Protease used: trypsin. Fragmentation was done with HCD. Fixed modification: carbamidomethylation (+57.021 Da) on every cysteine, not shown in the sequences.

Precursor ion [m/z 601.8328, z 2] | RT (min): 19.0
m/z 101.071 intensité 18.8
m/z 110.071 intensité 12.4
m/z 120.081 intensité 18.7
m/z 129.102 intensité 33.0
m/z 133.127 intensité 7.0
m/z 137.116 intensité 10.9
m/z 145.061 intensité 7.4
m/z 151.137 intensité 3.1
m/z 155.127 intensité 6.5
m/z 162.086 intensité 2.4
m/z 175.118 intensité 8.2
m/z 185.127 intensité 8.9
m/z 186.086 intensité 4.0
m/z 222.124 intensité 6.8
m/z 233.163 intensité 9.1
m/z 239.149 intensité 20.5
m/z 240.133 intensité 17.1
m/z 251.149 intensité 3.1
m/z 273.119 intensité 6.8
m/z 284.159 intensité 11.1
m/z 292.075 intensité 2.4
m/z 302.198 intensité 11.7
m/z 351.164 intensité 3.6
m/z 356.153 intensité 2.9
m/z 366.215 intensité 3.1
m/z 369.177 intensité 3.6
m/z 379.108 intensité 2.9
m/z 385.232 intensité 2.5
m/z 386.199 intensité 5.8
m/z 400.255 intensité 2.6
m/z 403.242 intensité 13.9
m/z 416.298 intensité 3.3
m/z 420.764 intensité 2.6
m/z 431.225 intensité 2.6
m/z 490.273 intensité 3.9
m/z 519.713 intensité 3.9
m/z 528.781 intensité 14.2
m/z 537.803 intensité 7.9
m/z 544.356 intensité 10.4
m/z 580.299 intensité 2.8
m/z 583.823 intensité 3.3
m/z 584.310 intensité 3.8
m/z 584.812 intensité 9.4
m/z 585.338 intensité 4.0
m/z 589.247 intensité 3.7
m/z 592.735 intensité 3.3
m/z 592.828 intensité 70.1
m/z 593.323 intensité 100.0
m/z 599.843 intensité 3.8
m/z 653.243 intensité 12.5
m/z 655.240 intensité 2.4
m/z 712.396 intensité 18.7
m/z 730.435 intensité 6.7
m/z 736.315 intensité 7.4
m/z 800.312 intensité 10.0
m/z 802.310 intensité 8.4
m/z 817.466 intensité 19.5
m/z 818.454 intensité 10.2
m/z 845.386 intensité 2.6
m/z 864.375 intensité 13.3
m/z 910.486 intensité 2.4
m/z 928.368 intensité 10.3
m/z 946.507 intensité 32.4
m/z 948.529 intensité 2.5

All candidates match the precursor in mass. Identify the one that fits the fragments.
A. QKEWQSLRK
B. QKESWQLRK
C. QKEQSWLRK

Pick B, QKESWQLRK.

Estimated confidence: 0.99
Peak labels:
  593.323 prec-NH3 2+
  592.828 prec-H2O 2+
  129.102 y(1)-H2O
  946.507 y(7)
  239.149 b(2)-H2O
  817.466 y(6)
  101.071 a(1)
  240.133 b(2)-NH3
  528.781 b(8) 2+
  544.356 y(4)
  537.803 y(8) 2+
  730.435 y(5)
  386.199 b(3)
  369.177 b(3)-NH3
  416.298 y(3)